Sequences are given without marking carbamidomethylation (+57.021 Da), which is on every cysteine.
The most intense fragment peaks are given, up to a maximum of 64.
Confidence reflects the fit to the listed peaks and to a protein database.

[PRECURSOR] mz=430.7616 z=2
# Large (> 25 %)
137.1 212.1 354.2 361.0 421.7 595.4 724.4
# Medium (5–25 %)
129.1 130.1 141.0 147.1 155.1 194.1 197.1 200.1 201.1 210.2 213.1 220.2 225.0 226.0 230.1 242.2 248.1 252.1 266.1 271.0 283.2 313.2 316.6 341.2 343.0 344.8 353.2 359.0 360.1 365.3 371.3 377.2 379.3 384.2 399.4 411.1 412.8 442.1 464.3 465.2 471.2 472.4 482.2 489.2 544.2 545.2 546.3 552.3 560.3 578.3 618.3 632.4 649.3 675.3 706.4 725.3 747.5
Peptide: K[+8.0142]ELQAAGK[+8.0142]
Est. probability: 99%
Modifications: a heavy SILAC label on K1 and a heavy SILAC label on K8
Monoisotopic mass: 859.5098 Da
Error: -1.4 ppm
Matched intensity: 57%
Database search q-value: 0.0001
Taxon: Homo sapiens
Neutral mass: 859.509 Da
Stretches of unproven order: none
Ions assigned:
155.1 y(1)
212.1 y(2)
283.2 y(3)
354.2 y(4)
482.2 y(5)
595.4 y(6)
724.4 y(7)
379.3 b(3)
578.3 b(5)
649.3 b(6)
706.4 b(7)
137.1 y(1)-18
194.1 y(2)-18
465.2 y(5)-17
248.1 b(2)-18
489.2 b(4)-18
560.3 b(5)-18
632.4 b(6)-17
421.7 parent-18^2
725.3 y(7) M+1

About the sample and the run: The specimen is from Homo sapiens. Recorded for this sample: strain: HEK293 Flp-In T-REx; material: whole cell lysate; medium: SILAC DMEM high glucose with 10% dialyzed FBS; time: 72 h after siRNA transfection; silac mix: TRABD siRNA versus non-targeting siRNA. Proteins were digested with trypsin. How were the spectra acquired? On Orbitrap Ascend, using HCD. Fragment m/z values are accurate only to about 0.5.